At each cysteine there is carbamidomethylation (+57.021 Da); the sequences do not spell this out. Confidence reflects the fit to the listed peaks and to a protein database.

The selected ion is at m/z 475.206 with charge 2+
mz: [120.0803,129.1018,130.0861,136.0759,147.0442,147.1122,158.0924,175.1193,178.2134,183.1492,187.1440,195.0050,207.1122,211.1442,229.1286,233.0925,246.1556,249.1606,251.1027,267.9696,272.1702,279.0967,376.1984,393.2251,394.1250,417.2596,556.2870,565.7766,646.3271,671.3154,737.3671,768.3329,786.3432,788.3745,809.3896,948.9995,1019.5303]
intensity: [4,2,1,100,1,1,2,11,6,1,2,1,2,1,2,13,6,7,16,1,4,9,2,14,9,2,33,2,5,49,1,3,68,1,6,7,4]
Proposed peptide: YDDYFAR
Estimated probability: 99%
PTMs: none | Molecular formula: C44H56N10O14 | Cleavages seen: 6 of 6 | Order not fixed by the main ion series: none
Interpreted peaks: 120.0803 [imm F] | 136.0759 [imm Y] | 158.0924 [y1-NH3] | 175.1193 [y1] | 229.1286 [y2-NH3] | 246.1556 [y2] | 251.1027 [a2] | 279.0967 [b2] | 376.1984 [y3-NH3] | 393.2251 [y3] | 394.1250 [b3] | 556.2870 [y4] | 671.3154 [y5] | 768.3329 [y6-H2O] | 786.3432 [y6]

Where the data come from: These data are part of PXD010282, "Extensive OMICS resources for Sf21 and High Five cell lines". Species listed for the study: Spodoptera frugiperda and Trichoplusia ni. The sample: strain: High Five; material: cells; extract: tryptic peptides, high pH reversed-phase prefractionated; method: MaxQuant Andromeda peak list, HCD FTMS. Digested with trypsin. Fragment m/z values are singly charged equivalents where a charge could be assigned, and as recorded otherwise.